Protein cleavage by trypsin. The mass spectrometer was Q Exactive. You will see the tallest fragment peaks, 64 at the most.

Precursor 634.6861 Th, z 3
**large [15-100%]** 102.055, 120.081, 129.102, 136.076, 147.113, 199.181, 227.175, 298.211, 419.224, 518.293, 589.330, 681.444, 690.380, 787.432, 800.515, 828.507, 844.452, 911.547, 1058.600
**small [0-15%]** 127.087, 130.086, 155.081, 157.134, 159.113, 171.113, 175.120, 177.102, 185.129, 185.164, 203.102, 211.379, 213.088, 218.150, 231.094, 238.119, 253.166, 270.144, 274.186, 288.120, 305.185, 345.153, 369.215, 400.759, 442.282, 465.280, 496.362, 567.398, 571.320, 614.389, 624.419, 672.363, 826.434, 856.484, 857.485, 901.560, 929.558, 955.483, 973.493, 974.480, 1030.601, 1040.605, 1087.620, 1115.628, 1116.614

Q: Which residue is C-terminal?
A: K, lysine.

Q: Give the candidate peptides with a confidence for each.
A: LRLIAGGFTEGPTAVNSAK
Reliability: firm

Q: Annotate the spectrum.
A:
147.113  y1
218.150  y2
305.185  y3
419.224  y4
518.293  y5
589.330  y6
690.380  y7
787.432  y8
844.452  y9
973.493  y10
496.362  b4
567.398  b5
624.419  b6
681.444  b7
828.507  b8
929.558  b9
465.280  b9²⁺
1058.600  b10
1115.628  b11
129.102  y1-H2O
130.086  y1-NH3
571.320  y6-H2O
672.363  y7-H2O
826.434  y9-H2O
955.483  y10-H2O
253.166  b2-NH3
127.087  b2-NH3²⁺
911.547  b9-H2O
800.515  a8
901.560  a9
1030.601  a10
1087.620  a11
155.081  int. GP
157.134  int. IA-CO
171.113  int. AV
185.129  int. IA
199.181  int. LI-CO
227.175  int. LI
270.144  int. PTA
288.120  int. TEG
298.211  int. LIA
369.215  int. PTAV
102.055  immonium E
120.081  immonium F

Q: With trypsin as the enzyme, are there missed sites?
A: Count: 1. Location: after R2.

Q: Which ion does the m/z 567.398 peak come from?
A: You are looking at b5 at m/z 567.398, which corresponds to the first 5 residues (LRLIA), charge 1+.